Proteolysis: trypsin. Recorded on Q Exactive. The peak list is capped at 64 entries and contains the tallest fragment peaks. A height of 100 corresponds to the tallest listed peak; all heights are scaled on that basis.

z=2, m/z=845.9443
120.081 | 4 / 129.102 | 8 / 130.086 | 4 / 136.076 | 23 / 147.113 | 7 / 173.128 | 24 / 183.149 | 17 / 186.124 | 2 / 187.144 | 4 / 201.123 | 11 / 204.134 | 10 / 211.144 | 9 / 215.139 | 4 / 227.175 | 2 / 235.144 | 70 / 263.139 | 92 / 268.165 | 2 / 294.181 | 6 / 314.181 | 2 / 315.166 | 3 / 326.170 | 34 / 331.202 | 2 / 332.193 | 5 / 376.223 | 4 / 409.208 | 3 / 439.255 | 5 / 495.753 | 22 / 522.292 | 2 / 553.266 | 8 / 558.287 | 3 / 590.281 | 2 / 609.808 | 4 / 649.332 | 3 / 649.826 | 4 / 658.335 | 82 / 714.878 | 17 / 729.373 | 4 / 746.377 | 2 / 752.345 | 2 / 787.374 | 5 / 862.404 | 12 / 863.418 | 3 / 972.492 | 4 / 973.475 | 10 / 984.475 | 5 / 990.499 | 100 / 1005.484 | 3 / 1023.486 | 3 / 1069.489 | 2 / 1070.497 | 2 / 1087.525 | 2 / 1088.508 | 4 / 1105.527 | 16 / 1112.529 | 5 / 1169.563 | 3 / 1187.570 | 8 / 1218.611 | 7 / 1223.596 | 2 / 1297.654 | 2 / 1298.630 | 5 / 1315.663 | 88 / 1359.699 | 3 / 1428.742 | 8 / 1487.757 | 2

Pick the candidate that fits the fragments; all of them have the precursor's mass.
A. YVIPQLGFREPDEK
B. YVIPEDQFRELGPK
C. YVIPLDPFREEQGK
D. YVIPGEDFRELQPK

C, peptide YVIPLDPFREEQGK.

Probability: 0.99
Fragment assignments: {"imm F": 120.081, "y_1-H2O": 129.102, "y_1-NH3": 130.086, "imm Y": 136.076, "y_1": 147.113, "IP-CO internal": 183.149, "y_2-H2O": 186.124, "y_2": 204.134, "IP internal": 211.144, "a_2": 235.144, "b_2": 263.139, "y_3-H2O": 314.181, "y_3-NH3": 315.166, "PLD internal": 326.170, "y_3": 332.193, "b_3": 376.223, "IPLD internal": 439.255, "y_8++": 495.753, "y_9++": 553.266, "y_5": 590.281, "y_10++": 609.808, "y_11-H2O++": 649.332, "y_11-NH3++": 649.826, "y_11++": 658.335, "y_12++": 714.878, "y_6": 746.377, "PFREEQ internal": 787.374, "y_8-H2O": 972.492, "y_8-NH3": 973.475, "y_8": 990.499, "y_9-H2O": 1087.525, "y_9-NH3": 1088.508, "y_9": 1105.527, "y_10": 1218.611, "y_11-H2O": 1297.654, "y_11-NH3": 1298.630, "y_11": 1315.663, "b_11": 1359.699, "y_12": 1428.742, "b_12": 1487.757}
Another precursor seems to contribute: TVLSANAEHTAQIEGLM[+15.9949]DDIDFK (3+), giving b_2 201.123, y_2 294.181, y_3 409.208, y_4 522.292, y_6 752.345, y_9 1069.489, b_12 1223.596